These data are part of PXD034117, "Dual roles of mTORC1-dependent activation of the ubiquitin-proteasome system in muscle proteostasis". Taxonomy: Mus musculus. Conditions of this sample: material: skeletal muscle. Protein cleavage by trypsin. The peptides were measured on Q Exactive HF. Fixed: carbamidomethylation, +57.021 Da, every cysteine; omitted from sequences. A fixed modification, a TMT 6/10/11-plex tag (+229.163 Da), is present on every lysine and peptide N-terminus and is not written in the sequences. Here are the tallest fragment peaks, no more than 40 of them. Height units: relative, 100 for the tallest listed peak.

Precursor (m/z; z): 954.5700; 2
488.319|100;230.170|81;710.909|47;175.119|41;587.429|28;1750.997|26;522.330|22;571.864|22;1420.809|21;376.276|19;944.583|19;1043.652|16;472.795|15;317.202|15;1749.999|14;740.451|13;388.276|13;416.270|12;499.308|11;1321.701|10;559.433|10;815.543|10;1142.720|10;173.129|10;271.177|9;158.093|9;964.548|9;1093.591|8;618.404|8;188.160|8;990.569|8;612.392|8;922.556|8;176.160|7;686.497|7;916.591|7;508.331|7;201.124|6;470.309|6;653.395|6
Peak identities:
175.12 → y1 +R
488.32 → y4 +LSI
964.55 → y8
1093.59 → y9 +E
1321.70 → y11 +VE
587.43 → b1 +K
686.50 → b2 +V
815.54 → b3 +E
944.58 → b4 +E
1043.65 → b5 +V
1142.72 → b6 +V
571.86 → b6++
653.40 → b7++ +Y
1420.81 → b8 +D
710.91 → b8++
158.09 → y1-NH3
271.18 → y2-NH3
470.31 → y4-H2O
559.43 → a1
916.59 → a4
173.13 → int(LS-CO)
201.12 → int(LS)
230.17 → cleaved tag
Sequence: KVEEVVYDLSIR, very strong, 99%
Modifications: only the fixed ones
Calculated mass: 1907.1134 Da
Explained intensity: 70%
Cleavages seen: 9 of 11
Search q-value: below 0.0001
Protein match: Translin (Tsn, Q62348)
Protein positions: 204-215
Species: Mus musculus
Observed mass: 1907.125 Da